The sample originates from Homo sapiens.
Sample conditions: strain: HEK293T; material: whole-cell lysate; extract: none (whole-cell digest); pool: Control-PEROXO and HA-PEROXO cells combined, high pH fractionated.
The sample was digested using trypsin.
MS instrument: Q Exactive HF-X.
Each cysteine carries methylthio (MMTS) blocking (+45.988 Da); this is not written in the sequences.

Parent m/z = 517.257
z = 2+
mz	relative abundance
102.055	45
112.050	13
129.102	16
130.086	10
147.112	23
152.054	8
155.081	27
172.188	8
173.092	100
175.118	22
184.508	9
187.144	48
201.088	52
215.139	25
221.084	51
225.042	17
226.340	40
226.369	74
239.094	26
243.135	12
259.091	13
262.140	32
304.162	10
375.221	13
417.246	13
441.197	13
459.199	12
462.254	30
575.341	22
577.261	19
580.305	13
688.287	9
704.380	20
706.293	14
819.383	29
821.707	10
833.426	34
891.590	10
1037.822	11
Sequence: AEEELSIDK
Confidence: high, 99%
Modifications: none
Molecular formula: C43H72N10O19
Calculated mass: 1032.4975 Da
Measured neutral mass: 1032.499 Da
Fragment assignments:
147.11 y(1)
262.14 y(2)
375.22 y(3)
462.25 y(4)
575.34 y(5)
704.38 y(6)
833.43 y(7)
201.09 b(2)
129.10 y(1)-H2O
130.09 y(1)-NH3
173.09 a(2)
102.06 immonium E